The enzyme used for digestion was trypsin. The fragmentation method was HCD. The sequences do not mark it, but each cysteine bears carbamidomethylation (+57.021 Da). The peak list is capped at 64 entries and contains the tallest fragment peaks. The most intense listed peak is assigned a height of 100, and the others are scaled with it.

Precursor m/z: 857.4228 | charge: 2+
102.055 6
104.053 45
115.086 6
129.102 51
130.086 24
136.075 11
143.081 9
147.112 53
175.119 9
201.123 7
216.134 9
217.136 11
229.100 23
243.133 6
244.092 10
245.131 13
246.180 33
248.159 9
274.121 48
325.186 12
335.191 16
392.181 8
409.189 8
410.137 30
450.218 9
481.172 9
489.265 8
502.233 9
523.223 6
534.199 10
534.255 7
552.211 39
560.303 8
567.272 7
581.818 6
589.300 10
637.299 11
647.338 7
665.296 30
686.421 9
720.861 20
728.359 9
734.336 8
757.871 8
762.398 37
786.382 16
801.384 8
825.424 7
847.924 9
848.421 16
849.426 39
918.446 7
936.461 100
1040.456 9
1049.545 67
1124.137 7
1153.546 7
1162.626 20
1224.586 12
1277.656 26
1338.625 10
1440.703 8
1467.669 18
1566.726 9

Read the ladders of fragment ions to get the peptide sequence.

Neutral precursor mass: 1712.831 Da, from m/z 857.4228 at charge 2+.

y ladder, read from the C-terminal end, beginning with water plus a proton (19.018):
y1 147.112: +128.094 = K
y2 248.159: +101.047 = T
y3 335.191: +87.032 = S
y4 450.218: +115.027 = D
y? 762.398: +312.180 = a gap that this step does not resolve
y? 849.426: +87.028 = S
y? 936.461: +87.035 = S
y? 1049.545: +113.084 = L/I
y? 1162.626: +113.081 = L/I
y? 1277.656: +115.030 = D
What is left from the last y ion to MH+: 436.18 = a gap that this step does not resolve

b-ion series, N-terminus onward, starting at 1.007 (a proton):
b2 143.081: +142.074 = maybe A + A
b3 274.121: +131.040 = M
b5 552.211: +278.090 = a gap that fits D + Y, or F + M, or M + M(+15.99) (order open)
b6 665.296: +113.085 = L/I

From b 274.121, y 1277.656 and the neutral mass: 163.07 = Y

Partial sequence: <142.074>MYDLLSS<312.180>DSTK. Each L may be isoleucine.

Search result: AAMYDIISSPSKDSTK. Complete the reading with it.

The gap of 142.074 is AA, calculated 142.074.
The gap of 312.180 is PSK, calculated 312.180.
Its calculated mass is 1712.829 Da, and the precursor gives 1712.831.

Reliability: 99%
Interpreted peaks: 104.053 (immonium M), 115.086 (a2), 129.102 (y1-H2O), 130.086 (y1-NH3), 136.075 (immonium Y), 143.081 (b2), 147.112 (y1), 201.123 (int(IS)), 216.134 (int(SK)), 248.159 (y2), 274.121 (b3), 335.191 (y3), 392.181 (int(YDI)), 410.137 (int(MYD)), 450.218 (y4), 481.172 (int(AMYD)), 523.223 (int(MYDI)), 534.199 (b5-H2O), 552.211 (b5), 560.303 (y5-H2O), 581.818 (y11²⁺), 637.299 (a6), 647.338 (y6-H2O), 665.296 (b6), 720.861 (y13²⁺), 762.398 (y7), 786.382 (y14²⁺), 848.421 (prec-H2O²⁺), 849.426 (y8), 918.446 (y9-H2O), 936.461 (y9), 1049.545 (y10), 1162.626 (y11), 1277.656 (y12)